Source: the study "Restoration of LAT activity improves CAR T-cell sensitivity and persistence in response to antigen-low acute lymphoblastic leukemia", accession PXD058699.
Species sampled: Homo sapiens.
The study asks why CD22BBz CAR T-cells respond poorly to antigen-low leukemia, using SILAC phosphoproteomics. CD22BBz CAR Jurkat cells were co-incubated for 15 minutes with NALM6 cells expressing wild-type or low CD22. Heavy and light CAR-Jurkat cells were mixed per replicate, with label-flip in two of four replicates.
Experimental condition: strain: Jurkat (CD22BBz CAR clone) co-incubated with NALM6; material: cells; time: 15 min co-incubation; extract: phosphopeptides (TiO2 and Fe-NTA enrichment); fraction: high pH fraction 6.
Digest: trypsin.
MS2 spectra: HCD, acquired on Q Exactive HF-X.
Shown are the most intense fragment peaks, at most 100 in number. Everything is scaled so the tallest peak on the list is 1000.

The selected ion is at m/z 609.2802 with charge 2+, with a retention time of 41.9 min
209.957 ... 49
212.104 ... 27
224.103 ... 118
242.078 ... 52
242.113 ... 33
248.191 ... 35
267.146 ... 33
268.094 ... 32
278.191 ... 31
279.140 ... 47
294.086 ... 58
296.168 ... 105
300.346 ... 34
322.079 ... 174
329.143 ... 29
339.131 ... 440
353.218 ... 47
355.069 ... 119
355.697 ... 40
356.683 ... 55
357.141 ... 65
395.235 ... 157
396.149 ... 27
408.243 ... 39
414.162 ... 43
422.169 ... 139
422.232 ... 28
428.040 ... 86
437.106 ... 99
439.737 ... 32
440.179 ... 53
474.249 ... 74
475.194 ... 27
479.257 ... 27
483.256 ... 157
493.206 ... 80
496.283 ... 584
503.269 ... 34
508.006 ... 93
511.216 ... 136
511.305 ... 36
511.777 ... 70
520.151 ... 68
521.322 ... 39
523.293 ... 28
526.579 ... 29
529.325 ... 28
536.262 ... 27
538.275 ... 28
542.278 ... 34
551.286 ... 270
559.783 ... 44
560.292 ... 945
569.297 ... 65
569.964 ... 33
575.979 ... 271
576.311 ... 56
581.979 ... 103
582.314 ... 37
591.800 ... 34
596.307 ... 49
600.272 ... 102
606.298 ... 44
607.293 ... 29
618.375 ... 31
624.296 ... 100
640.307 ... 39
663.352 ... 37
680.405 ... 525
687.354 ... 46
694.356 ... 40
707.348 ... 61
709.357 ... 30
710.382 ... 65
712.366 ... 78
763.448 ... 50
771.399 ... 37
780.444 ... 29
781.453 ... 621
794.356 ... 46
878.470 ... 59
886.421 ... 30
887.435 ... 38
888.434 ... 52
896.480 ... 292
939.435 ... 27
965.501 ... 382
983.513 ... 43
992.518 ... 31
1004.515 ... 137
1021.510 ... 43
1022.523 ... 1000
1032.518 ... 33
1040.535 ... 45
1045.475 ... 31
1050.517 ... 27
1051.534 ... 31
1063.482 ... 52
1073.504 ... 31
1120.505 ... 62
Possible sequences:
1. PGS(+79.97)DTALTVDR(+6.02) [99%]
PTMs: phosphorylation on S3 and a heavy SILAC label on R11
Formula: C40[13C]6H79N14O22P
Backbone bonds with an ion: 8 of 10
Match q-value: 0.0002
Organism: Homo sapiens
Observed mass: 1216.546 Da
Matched peaks: b3-H3PO4 at 224.103, y2-NH3 at 279.140, a3 at 294.086, y2 at 296.168, b3 at 322.079, b4-H3PO4 at 339.131, y3 at 395.235, b4 at 437.106, y8-H2O^2+ at 439.737, b5-H3PO4 at 440.179, y4-NH3 at 479.257, y9-H3PO4^2+ at 483.256, y4 at 496.283, b6-H3PO4 at 511.216, b5-H2O at 520.151, p-H3PO4^2+ at 560.292, p-H2O^2+ at 600.272, b7-H3PO4 at 624.296, y6 at 680.405, y7-H2O at 763.448, y7 at 781.453, y8-H2O at 878.470, y8 at 896.480, b10-H3PO4 at 939.435, y9-H3PO4 at 965.501, y10-H3PO4 at 1022.523, y9-H2O at 1045.475, y9 at 1063.482, y10 at 1120.505